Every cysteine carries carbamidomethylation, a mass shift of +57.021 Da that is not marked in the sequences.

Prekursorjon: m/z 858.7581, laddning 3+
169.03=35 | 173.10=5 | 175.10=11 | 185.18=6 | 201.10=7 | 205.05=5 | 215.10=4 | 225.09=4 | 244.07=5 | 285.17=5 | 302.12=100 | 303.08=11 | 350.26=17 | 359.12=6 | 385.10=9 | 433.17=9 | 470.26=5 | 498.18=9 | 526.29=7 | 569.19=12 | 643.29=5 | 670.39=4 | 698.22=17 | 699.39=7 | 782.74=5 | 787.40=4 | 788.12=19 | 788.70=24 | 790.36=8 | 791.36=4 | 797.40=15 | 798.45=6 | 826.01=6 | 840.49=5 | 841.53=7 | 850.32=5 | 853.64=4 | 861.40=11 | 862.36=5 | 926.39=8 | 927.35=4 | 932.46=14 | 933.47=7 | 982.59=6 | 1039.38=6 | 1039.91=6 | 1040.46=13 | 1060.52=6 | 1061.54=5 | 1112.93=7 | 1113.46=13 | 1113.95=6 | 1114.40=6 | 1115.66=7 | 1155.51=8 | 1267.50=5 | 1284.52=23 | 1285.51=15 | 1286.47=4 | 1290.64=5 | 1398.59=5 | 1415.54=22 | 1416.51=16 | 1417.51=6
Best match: VLHFDQVTENTTEKAATYHVDR
Reliability: 0.90
Molecular formula: C112H172N32O38 | Precursor mass error: +0.6 ppm | Matched intensity: 29% | Backbone bonds with an ion: 10 of 21 | Measured neutral mass: 2573.252 Da | Stretches of unproven order: V1-L2, D5-T11, T12-E13, T17-Y18, H19-D21
Explained peaks:
169.03=35 <?> | 173.10=5 <?> | 175.10=11 <y1> | 185.18=6 <a2> | 201.10=7 <?> | 205.05=5 <?> | 215.10=4 <?> | 225.09=4 <?> | 244.07=5 <?> | 285.17=5 <?> | 302.12=100 <?> | 303.08=11 <?> | 350.26=17 <b3> | 359.12=6 <?> | 385.10=9 <?> | 433.17=9 <?> | 470.26=5 <?> | 498.18=9 <?> | 526.29=7 <y4> | 569.19=12 <?> | 643.29=5 <?> | 670.39=4 <?> | 698.22=17 <?> | 699.39=7 <?> | 782.74=5 <?> | 787.40=4 <?> | 788.12=19 <y20³⁺> | 788.70=24 <?> | 790.36=8 <y6> | 791.36=4 <y6 13C> | 797.40=15 <?> | 798.45=6 <?> | 826.01=6 <?> | 840.49=5 <?> | 841.53=7 <?> | 850.32=5 <?> | 853.64=4 <?> | 861.40=11 <y7> | 862.36=5 <y7 13C> | 926.39=8 <?> | 927.35=4 <?> | 932.46=14 <y8> | 933.47=7 <y8 13C> | 982.59=6 <?> | 1039.38=6 <y18²⁺> | 1039.91=6 <?> | 1040.46=13 <?> | 1060.52=6 <y9> | 1061.54=5 <y9 13C> | 1112.93=7 <?> | 1113.46=13 <y19²⁺> | 1113.95=6 <?> | 1114.40=6 <?> | 1115.66=7 <?> | 1155.51=8 <a10> | 1267.50=5 <?> | 1284.52=23 <b11> | 1285.51=15 <b11 13C> | 1286.47=4 <?> | 1290.64=5 <y11> | 1398.59=5 <?> | 1415.54=22 <?> | 1416.51=16 <?> | 1417.51=6 <?>

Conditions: The sample originates from Homo sapiens. Peptides were produced with trypsin as the protease. Fragment masses are of low resolution, good to about 0.5 m/z.